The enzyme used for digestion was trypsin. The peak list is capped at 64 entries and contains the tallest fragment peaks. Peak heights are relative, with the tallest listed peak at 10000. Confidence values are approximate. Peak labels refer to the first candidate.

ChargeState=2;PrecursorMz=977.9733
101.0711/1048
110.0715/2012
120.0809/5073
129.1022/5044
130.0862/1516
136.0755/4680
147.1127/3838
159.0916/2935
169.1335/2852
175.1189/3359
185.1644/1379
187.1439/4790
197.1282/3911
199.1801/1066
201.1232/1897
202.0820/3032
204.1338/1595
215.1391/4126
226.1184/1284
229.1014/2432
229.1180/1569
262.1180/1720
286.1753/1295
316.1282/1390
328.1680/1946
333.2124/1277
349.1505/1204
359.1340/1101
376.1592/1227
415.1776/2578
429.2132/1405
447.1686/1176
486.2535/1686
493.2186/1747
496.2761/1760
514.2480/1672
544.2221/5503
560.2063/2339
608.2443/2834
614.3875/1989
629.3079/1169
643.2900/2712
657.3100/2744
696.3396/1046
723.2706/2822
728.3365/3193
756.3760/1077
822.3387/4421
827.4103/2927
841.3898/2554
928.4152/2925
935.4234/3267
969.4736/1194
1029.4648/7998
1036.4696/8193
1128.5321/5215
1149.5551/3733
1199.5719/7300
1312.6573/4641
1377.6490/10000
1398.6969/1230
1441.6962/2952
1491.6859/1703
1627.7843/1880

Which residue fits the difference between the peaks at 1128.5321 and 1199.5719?
Observed 71.0398, residue mass 71.0371, matched to alanine (A).

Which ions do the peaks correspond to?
[(101.07, "immonium Q"), (129.10, "y1-18"), (130.09, "y1-17"), (136.08, "immonium Y"), (147.11, "y1"), (159.09, "immonium W"), (169.13, "a2"), (197.13, "b2"), (328.17, "b3"), (333.21, "y3"), (415.18, "internal-PMW"), (429.21, "internal-WEL"), (447.17, "internal-MWE"), (486.25, "a4"), (496.28, "y4"), (514.25, "b4"), (544.22, "internal-PMWE"), (643.29, "b5"), (657.31, "internal-PMWEL"), (756.38, "b6"), (827.41, "b7"), (841.39, "y7"), (928.42, "y8"), (1029.46, "y9"), (1128.53, "y10"), (1199.57, "y11"), (1312.66, "y12"), (1441.70, "y13"), (1627.78, "y14")]

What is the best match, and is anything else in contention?
VPMWELAVTSGC[+57.0215]QYSVK
Probability: 0.99
Alternative assignments: nothing close

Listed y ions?
y1, y3, y4, y7, y8, y9, y10, y11, y12, y13 and y14.

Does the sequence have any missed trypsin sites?
None.

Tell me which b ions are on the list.
b2, b3, b4, b5, b6 and b7.

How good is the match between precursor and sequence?
Calculation gives m/z 977.9737, hence an error of -0.4 ppm.